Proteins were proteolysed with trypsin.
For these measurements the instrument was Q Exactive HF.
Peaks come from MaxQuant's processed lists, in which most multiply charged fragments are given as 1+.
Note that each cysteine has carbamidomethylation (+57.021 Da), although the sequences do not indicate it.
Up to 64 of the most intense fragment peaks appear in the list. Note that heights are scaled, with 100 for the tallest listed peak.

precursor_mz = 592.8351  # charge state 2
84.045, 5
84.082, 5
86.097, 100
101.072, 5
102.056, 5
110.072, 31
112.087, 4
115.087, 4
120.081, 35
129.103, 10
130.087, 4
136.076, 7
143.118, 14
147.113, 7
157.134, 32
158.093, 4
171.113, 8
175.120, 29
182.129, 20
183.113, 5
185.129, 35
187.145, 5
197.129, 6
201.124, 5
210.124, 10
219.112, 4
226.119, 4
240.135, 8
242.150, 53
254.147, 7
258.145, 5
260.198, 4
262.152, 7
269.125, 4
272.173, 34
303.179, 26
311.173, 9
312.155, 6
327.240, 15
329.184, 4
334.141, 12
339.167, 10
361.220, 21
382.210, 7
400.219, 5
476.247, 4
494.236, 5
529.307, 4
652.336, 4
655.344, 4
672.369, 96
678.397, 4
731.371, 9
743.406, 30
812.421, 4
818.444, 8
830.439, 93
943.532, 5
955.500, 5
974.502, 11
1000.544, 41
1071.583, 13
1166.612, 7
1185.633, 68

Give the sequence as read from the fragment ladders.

Neutral mass 1183.656 Da (precursor m/z 592.8351, 2+).

Series: y; read from: C-terminus; start: water plus a proton (19.018):
y1 175.120: +156.102 = R
y2 262.152: +87.032 = S
y3 361.220: +99.068 = V
y4 476.247: +115.027 = D
y6 672.369: +196.122 = a gap consistent with P + V
y7 743.406: +71.037 = A
y8 830.439: +87.033 = S
y9 943.532: +113.093 = L/I
y10 1000.544: +57.012 = G
y11 1071.583: +71.039 = A
Gap between the last y ion and the whole peptide (MH+): 113.08 = L/I

The b series goes from the N-terminus, and its starting value is a proton (1.007):
b2 185.129: +184.122 = a gap consistent with A + L/I
b3 242.150: +57.021 = G

These steps get as far as LAGLSA[196.122]DVSR, leaving the gaps open. Each L may be isoleucine.

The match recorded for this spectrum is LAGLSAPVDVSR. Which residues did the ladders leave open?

196.122 = PV (calculated 196.121)
The peptide's calculated mass is 1183.656 Da.

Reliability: almost certain
Explained peaks: {"imm L/I": 86.10, "imm R-NH3": 112.09, "int GL-CO": 143.12, "a2": 157.13, "y1-NH3": 158.09, "int GL": 171.11, "y1": 175.12, "int LS-H2O": 183.11, "b2": 185.13, "int PV": 197.13, "int LS": 201.12, "int GLS-H2O": 240.14, "b3": 242.15, "int GLS": 258.15, "y2": 262.15, "int PVD": 312.16, "int AGLS": 329.18, "y3": 361.22, "y4": 476.25, "y6-NH3": 655.34, "y6": 672.37, "y7": 743.41, "y8-H2O": 812.42, "y8": 830.44, "y9": 943.53, "y10": 1000.54, "y11": 1071.58}